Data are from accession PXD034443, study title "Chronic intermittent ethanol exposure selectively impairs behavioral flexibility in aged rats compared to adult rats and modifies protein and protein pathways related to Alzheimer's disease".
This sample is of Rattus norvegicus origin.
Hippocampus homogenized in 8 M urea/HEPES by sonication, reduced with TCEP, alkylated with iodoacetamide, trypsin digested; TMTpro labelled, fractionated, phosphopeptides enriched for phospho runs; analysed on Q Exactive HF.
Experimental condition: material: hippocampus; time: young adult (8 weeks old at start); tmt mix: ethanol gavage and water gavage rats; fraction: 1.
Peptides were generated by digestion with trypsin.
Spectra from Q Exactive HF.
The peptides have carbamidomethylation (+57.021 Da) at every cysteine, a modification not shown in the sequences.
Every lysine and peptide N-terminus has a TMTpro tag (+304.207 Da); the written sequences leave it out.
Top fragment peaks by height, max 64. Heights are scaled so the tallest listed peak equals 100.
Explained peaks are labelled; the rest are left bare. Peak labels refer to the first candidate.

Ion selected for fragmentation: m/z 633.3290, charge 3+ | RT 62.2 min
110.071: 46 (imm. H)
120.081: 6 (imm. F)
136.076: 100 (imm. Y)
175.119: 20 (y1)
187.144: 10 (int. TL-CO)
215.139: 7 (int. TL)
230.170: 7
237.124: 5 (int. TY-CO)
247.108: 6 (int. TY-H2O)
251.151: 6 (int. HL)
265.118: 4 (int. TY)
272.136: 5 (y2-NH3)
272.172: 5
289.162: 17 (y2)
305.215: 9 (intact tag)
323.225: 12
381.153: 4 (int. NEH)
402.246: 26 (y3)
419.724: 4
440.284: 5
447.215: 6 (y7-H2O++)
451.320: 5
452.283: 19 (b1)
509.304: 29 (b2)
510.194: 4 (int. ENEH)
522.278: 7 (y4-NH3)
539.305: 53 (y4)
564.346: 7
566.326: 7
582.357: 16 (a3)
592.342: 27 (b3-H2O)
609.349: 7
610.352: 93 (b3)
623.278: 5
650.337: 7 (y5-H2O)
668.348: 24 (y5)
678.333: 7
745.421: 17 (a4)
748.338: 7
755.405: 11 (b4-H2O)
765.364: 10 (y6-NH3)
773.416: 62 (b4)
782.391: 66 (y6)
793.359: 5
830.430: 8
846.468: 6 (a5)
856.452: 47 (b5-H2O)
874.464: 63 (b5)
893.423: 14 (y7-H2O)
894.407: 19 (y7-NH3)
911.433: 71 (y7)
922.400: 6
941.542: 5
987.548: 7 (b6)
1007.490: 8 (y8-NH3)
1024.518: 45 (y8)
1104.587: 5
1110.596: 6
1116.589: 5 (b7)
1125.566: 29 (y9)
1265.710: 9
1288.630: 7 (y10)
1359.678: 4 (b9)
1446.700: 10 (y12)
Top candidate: FGTYTLENEHLNR
Confidence in the match: 0.99
Formula: C78[13C]7H129N21[15N]2O26
Share of listed intensity explained: 90%
Observed mass: 1896.965 Da
Order not fixed by the main ion series: none